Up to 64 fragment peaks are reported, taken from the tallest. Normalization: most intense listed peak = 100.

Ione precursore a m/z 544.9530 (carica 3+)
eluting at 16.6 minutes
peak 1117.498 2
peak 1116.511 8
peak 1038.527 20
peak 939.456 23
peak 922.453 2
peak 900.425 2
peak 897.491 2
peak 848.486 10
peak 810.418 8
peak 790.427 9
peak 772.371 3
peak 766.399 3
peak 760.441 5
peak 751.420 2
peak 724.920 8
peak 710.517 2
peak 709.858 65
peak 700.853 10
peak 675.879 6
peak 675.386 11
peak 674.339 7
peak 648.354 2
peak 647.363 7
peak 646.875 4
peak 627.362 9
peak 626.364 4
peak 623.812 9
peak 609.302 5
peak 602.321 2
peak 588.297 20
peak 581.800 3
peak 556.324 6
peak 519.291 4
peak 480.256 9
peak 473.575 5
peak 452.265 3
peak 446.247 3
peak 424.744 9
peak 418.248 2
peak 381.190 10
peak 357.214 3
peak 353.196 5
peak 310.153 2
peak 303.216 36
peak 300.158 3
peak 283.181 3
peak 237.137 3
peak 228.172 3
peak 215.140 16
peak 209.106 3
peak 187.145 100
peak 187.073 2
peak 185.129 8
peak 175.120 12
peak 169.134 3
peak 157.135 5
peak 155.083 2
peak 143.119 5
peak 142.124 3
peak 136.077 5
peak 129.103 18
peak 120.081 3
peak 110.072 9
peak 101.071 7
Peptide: TIATAHVEYQTDKR (almost certain, 99%)
Mods: none | Calculated mass: 1631.8267 Da | Matched intensity: 68% | Cleavages seen: 12 of 13 | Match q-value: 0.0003 | Peptide ends: one end was not made by the enzyme | Stretches of unproven order: Y9-Q10
Peak labels:
  101.071 imm(Q)
  110.072 imm(H)
  136.077 imm(Y)
  157.135 internal IA-CO
  175.120 y1
  185.129 internal IA
  187.145 a2
  209.106 internal AH
  215.140 b2
  237.137 internal HV
  303.216 y2
  310.153 internal TAH
  357.214 internal IATA
  381.190 internal ATAH
  418.248 y3
  473.575 y12³⁺
  519.291 y4
  588.297 y9²⁺
  623.812 y10²⁺
  674.339 y11²⁺
  700.853 y12-H2O²⁺
  709.858 y12²⁺
  766.399 y13²⁺
  810.418 y6
  939.456 y7
  1038.527 y8

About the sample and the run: Experimental condition: material: cells; genotype: wild type; treatment: electron donor: ethanol; dose: 20 mM; medium: sulfate basal medium with cobalt and vitamin B12; time: mid-exponential phase. Cleavage enzyme: trypsin. MS2 spectra: HCD, acquired on Orbitrap Exploris 480.